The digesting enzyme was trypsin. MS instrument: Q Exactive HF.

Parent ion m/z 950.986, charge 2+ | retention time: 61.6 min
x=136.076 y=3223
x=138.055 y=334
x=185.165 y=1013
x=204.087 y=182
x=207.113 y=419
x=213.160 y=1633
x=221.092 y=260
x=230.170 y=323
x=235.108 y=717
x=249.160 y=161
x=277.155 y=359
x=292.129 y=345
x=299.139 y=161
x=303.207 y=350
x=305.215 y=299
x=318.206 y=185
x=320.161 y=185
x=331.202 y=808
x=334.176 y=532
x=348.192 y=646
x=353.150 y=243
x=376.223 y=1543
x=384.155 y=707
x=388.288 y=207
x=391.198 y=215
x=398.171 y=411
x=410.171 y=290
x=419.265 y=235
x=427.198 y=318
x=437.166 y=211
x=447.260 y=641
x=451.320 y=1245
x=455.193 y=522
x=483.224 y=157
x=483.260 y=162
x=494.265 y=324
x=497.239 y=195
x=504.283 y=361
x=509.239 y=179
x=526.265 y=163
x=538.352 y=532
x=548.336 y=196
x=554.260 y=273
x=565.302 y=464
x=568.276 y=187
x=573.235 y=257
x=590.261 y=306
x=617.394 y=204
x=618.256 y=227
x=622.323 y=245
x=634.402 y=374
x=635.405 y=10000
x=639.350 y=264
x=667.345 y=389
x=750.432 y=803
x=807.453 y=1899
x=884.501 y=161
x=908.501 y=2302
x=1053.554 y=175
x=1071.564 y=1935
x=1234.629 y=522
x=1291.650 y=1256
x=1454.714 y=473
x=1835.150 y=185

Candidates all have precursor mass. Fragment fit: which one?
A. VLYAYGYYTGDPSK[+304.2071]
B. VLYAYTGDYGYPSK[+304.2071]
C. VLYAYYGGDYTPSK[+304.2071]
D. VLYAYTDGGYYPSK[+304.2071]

VLYAYGYYTGDPSK[+304.2071], choice A. Matched b and y ion counts: 14 for A, 8 for B, 9 for C and 8 for D.

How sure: 0.99
Peaks accounted for: 451.320 -> y1; 538.352 -> y2; 635.405 -> y3; 750.432 -> y4; 807.453 -> y5; 908.501 -> y6; 1071.564 -> y7; 1234.629 -> y8; 1291.650 -> y9; 1454.714 -> y10; 213.160 -> b2; 376.223 -> b3; 447.260 -> b4; 667.345 -> b6; 617.394 -> y3-H2O; 1053.554 -> y7-H2O; 185.165 -> a2; 419.265 -> a4; 639.350 -> a6; 207.113 -> int(YA-CO); 221.092 -> int(YG); 235.108 -> int(YA); 249.160 -> int(LY-CO); 277.155 -> int(LY); 292.129 -> int(AYG); 348.192 -> int(LYA); 384.155 -> int(YGY); 398.171 -> int(YAY); 437.166 -> int(YTGD); 455.193 -> int(YAYG); 136.076 -> Imm-Y; 305.215 -> tag ion